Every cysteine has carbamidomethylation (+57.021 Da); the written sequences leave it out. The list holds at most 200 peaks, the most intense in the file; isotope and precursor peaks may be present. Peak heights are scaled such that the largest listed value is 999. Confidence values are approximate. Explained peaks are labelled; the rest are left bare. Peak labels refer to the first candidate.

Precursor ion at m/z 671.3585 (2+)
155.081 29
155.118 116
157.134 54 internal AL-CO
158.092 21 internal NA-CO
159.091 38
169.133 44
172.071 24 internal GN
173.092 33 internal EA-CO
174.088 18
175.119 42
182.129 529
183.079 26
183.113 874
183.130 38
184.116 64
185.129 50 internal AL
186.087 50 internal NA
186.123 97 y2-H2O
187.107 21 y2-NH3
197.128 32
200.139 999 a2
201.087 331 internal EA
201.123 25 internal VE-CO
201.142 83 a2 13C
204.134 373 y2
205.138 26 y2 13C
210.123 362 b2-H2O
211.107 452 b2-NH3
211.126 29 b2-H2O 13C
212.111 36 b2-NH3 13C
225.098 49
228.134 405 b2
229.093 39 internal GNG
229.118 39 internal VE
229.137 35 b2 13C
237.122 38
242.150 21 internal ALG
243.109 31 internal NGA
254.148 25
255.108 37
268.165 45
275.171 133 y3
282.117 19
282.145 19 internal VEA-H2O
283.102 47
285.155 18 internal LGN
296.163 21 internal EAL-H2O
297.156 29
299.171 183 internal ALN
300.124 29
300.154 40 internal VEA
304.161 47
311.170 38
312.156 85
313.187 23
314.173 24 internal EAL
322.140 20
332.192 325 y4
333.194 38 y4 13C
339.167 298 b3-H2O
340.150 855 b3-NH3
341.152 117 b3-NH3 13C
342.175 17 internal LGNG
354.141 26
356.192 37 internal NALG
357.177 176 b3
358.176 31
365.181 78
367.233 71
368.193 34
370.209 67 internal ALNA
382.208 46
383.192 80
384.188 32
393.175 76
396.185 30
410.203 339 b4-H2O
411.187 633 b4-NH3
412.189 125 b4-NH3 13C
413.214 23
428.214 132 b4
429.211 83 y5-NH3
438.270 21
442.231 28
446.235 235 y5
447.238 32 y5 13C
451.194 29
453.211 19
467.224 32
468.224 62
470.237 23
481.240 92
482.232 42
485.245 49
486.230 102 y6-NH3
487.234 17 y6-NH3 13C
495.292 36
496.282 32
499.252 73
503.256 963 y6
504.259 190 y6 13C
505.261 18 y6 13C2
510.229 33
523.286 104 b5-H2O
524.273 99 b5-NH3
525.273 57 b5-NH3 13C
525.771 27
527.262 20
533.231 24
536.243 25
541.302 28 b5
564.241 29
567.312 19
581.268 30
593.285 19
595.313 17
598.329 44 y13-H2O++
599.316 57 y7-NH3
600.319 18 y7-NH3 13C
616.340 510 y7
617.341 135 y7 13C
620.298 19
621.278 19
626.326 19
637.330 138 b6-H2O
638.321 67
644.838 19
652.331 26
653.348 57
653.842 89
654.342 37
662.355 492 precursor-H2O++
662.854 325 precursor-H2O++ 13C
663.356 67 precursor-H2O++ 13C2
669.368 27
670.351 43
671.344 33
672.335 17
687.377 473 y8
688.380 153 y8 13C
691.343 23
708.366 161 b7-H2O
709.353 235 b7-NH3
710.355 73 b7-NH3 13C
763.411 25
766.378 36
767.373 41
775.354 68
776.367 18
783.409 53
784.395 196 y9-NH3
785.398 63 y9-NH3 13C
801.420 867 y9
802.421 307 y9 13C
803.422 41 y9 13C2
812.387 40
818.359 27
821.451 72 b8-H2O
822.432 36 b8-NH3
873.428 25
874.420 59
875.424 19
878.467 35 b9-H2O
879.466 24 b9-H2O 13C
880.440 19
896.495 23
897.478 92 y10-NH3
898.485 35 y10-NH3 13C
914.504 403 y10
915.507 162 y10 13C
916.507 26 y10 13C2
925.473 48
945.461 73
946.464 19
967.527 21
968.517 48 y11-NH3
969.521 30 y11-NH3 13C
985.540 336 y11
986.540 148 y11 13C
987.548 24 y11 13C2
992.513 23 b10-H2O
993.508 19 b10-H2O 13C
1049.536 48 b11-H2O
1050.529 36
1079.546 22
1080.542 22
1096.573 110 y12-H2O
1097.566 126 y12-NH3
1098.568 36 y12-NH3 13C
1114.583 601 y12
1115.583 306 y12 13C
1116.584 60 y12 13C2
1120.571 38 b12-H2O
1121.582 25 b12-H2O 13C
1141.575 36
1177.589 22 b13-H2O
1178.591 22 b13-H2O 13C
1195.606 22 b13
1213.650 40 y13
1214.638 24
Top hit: QVEALNALGNGAGK
P(correct): 0.99
Mods: none
Molecular formula: C56H96N18O20
Calculated mass: 1340.7048 Da
Share of listed intensity explained: 77%
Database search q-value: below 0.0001
Organism: Ruegeria pomeroyi
Order not shown by the fragments: none
Probable co-eluting peptide: NSPVAVIEGGDER, charge 2, m/z 671.83; its peaks: y1 175.12, y2 304.16, y5 533.23, y7 775.35, y8 874.42, y9 945.46, y11 1141.58

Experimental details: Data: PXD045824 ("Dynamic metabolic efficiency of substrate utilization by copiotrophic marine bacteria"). The study's record names Alteromonas macleodii and Ruegeria pomeroyi DSS-3. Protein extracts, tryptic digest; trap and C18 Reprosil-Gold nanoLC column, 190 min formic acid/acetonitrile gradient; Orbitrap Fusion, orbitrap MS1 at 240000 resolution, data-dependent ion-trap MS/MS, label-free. Sample conditions: strain: DSS-3; material: cells; medium: acetate. The proteins were cleaved with trypsin. Acquisition instrument: Orbitrap Fusion.